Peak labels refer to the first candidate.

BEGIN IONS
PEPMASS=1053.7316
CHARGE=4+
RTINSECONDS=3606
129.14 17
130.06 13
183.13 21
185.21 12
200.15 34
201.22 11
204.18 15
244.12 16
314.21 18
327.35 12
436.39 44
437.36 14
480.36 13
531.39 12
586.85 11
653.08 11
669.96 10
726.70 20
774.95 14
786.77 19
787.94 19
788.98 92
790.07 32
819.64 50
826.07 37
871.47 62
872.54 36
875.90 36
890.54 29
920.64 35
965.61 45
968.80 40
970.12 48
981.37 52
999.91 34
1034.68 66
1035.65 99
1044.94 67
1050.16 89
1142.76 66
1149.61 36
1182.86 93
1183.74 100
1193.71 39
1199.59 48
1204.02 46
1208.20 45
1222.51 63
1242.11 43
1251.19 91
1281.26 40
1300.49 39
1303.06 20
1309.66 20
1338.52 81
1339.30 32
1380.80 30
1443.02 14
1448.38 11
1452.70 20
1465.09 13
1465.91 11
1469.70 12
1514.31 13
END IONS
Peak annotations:
204.18 y2
871.47 y9
436.39 y9 2+
819.64 y16 2+
875.90 y17 2+
970.12 y19 2+
1034.68 y20 2+
1281.26 y24 2+
920.64 y26 3+
968.80 y28 3+
1050.16 y30 3+
1251.19 y36 3+
200.15 b2
314.21 b3
1452.70 b14
826.07 b16 2+
129.14 y1-H2O
183.13 b2-NH3
726.70 b14 2+ or y21-H2O 3+
872.54 y9 isotope
Hits:
- AQNFSSGSREPFSGPTFMSQETSLGSSQYEDPRGAQSAGK selected as M+1 [good]
Mods: none; Monoisotopic mass: 4209.8934 Da; Bonds covered: 13 of 39; Taxon: Mus musculus; Measured neutral mass: 4210.897 Da (M+1 peak)

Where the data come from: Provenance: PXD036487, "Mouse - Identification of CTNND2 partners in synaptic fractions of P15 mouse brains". The biological material was derived from Mus musculus. Conditions of this sample: strain: Swiss; material: brain synaptic membrane fraction; time: postnatal day 15. Enzymatic digestion was performed using trypsin. Spectra were acquired by HCD fragmentation; the instrument was Orbitrap Fusion. MS2 resolution: low (0.5 m/z tolerance).